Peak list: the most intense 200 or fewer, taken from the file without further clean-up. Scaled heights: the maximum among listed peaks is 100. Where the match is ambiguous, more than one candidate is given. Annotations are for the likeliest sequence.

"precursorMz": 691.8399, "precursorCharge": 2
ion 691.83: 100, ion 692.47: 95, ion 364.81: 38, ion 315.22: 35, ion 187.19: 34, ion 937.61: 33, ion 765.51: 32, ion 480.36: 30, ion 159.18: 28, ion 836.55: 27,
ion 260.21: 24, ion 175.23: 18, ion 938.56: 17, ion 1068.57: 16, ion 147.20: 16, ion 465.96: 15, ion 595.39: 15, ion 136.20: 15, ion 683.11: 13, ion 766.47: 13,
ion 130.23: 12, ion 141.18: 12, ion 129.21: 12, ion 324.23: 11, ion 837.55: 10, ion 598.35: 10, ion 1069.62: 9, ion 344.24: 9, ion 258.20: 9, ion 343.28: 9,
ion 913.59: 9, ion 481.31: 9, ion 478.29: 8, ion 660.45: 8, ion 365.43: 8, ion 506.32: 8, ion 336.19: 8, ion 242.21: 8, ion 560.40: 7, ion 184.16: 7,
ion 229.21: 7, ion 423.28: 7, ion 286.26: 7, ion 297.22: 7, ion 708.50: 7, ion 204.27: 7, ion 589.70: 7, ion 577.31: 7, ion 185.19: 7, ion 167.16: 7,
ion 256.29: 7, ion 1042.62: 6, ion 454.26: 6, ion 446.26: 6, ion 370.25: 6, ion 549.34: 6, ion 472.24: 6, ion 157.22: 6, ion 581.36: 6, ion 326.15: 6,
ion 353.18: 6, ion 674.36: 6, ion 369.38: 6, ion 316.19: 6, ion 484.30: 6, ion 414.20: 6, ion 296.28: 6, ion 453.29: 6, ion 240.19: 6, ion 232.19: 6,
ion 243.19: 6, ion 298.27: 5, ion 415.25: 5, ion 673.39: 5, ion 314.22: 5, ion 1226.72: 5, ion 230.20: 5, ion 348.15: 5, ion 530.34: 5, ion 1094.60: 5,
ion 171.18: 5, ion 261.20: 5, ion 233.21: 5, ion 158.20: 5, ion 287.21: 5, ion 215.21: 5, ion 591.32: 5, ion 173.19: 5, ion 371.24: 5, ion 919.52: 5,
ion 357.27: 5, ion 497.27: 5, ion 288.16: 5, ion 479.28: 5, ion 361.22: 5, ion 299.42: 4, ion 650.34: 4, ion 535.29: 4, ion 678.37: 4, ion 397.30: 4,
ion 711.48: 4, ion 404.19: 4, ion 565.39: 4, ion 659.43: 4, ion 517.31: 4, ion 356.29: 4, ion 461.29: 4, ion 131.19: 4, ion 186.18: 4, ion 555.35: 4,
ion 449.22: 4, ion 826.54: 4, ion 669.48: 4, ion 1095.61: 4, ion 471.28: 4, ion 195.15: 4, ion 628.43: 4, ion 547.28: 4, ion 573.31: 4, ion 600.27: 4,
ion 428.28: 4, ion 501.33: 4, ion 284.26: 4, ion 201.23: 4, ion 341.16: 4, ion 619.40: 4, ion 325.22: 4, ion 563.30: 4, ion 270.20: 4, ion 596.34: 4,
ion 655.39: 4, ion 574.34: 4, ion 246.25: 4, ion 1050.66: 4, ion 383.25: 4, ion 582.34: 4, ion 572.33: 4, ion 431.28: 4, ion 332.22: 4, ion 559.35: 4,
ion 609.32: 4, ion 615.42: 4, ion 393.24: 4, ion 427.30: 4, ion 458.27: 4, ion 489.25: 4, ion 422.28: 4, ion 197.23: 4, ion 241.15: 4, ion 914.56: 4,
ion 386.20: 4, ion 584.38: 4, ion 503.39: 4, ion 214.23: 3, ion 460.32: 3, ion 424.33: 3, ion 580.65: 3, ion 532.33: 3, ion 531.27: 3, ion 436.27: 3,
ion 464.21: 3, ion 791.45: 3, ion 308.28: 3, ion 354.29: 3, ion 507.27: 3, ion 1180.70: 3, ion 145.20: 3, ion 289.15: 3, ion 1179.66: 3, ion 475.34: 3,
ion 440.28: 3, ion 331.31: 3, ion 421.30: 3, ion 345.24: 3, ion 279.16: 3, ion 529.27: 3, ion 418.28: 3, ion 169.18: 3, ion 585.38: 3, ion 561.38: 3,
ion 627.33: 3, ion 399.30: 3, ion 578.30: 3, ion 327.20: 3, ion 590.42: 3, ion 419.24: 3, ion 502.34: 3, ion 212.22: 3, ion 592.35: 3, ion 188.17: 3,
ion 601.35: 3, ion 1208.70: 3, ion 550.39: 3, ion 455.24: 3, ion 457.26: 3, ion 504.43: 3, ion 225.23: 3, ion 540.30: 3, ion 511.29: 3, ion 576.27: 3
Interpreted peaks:
y1-H2O: 129.21
immonium Y: 136.20
y1: 147.20
a2: 159.18
b2-H2O: 169.18
b2: 187.19
y2: 260.21
b3-H2O: 297.22
b3: 315.22
a4: 418.28
y3: 423.28
b4-H2O: 428.28
b4: 446.26
y4: 480.36
y4 isotope: 481.31
b5-H2O: 529.27
b5: 547.28
y5: 595.39
y5 isotope: 596.34
b6-H2O: 600.27
p-H2O++: 683.11
y6: 708.50
y7: 765.51
y7 isotope: 766.47
y8: 836.55
y8 isotope: 837.55
y9: 937.61
y9 isotope: 938.56
y10: 1068.57
y10 isotope: 1069.62
Candidate: GEQMTAGLDGYIK - 0.99
Monoisotopic mass: 1381.6548 Da | Explained intensity: 30% | Source protein: Fructose-bisphosphate aldolase, glycosomal (ALD, P07752) | Organism: Trypanosoma brucei | Neutral mass: 1381.665 Da

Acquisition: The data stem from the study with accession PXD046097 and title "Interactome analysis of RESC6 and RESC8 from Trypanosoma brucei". Biological source: Trypanosoma brucei. Conditions of this sample: strain: procyclic form 29-13; material: mitochondrial extract; extract: streptavidin pulldown of biotinylated proteins; genotype: parental (no TurboID). Enzyme used for proteolysis: trypsin. Which instrument and fragmentation? Orbitrap Fusion Lumos and HCD. Fragment tolerance: 0.5 m/z.